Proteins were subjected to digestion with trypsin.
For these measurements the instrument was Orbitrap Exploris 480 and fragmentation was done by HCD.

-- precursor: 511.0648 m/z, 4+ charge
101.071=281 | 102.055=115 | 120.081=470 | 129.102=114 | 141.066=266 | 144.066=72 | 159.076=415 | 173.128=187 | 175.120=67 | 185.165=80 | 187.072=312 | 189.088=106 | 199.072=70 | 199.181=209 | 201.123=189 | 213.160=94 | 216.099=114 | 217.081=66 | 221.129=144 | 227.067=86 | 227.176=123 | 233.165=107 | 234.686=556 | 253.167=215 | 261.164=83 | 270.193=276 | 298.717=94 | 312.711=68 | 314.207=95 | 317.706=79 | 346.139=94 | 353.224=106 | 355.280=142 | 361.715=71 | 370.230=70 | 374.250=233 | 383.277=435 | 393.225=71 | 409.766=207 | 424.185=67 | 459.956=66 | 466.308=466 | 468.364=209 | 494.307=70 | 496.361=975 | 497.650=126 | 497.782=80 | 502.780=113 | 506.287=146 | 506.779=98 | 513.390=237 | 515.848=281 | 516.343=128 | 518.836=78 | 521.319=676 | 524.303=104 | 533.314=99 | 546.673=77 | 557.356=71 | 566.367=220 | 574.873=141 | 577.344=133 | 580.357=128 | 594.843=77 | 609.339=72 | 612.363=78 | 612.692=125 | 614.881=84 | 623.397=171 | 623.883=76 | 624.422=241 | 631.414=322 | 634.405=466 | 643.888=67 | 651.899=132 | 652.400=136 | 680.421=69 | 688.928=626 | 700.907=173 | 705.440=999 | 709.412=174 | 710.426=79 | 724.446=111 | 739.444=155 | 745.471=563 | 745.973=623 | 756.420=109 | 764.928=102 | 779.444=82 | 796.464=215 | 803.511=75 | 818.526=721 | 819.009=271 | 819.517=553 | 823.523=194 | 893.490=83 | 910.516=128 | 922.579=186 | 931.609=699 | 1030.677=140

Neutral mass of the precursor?
M = (m/z − 1.00728) × 4 = 2040.230 Da.

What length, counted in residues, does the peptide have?
Residues: 18.

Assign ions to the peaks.
y3	374.250
y4	521.319
y4++	261.164
y5	634.405
y5++	317.706
y6	705.440
y6++	353.224
y7	818.526
y7++	409.766
y8	931.609
y8++	466.308
y9	1030.677
y10++	566.367
y12++	651.899
y13++	709.412
b2	270.193
b3	383.277
b4	496.361
b5	624.422
b5++	312.711
b6	739.444
b6++	370.230
b7	796.464
b8	910.516
b9++	506.287
b11++	612.363
y1-H2O	129.102
y10-H2O++	557.356
y11-NH3++	614.881
y14-NH3++	764.928
b2-NH3	253.167
b6-NH3++	361.715
b7-NH3	779.444
b8-NH3	893.490
a3	355.280
a4	468.364
TV-CO internal	173.128
VL-CO internal	185.165
LL-CO internal	199.181
TV internal	201.123
VL internal	213.160
NT internal	216.099
LL internal	227.176
TVL internal	314.207
immonium Q	101.071
immonium F	120.081
y12++ isotope	652.400

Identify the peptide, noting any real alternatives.
LRLLQDGNTVLLALFARK
Estimated confidence: secure
Alternatives: none in contention

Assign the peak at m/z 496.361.
The peak at m/z 496.361 comes from b4, that is, the first 4 residues (LRLL), charge 1+.

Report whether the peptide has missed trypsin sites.
After R2 and R17; 2 in total.

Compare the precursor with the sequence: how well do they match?
m/z calculated: 511.0625. Resulting error: +4.6 ppm.

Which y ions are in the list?
y3, y4, y5, y6, y7, y8, y9, y10, y12 and y13.